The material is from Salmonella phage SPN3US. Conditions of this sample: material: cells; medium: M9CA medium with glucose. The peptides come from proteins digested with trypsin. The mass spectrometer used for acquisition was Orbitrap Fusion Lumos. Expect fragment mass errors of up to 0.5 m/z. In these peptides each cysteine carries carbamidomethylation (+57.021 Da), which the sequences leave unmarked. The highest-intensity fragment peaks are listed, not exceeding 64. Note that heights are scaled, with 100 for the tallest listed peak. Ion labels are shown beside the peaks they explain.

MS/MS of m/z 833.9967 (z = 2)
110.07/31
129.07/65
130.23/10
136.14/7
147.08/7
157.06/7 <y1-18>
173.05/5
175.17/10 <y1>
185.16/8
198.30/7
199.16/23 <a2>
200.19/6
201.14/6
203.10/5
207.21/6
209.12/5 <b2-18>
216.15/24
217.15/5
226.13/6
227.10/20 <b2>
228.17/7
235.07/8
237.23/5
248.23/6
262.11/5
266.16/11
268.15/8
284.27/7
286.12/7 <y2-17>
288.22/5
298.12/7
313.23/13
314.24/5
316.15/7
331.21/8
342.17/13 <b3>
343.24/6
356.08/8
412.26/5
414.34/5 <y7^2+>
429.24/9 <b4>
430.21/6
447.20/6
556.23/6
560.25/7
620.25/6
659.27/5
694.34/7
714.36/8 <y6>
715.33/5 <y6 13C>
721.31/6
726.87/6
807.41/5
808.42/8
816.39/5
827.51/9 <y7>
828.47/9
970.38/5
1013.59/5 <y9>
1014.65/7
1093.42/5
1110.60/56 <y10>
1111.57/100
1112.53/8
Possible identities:
* ILDSKPSVLALNIQR - 99%
Modified residues: none
Precursor error: +0.7 ppm
Explained intensity: 26%
Cleavages seen: 8 of 14
Neutral mass: 1665.979 Da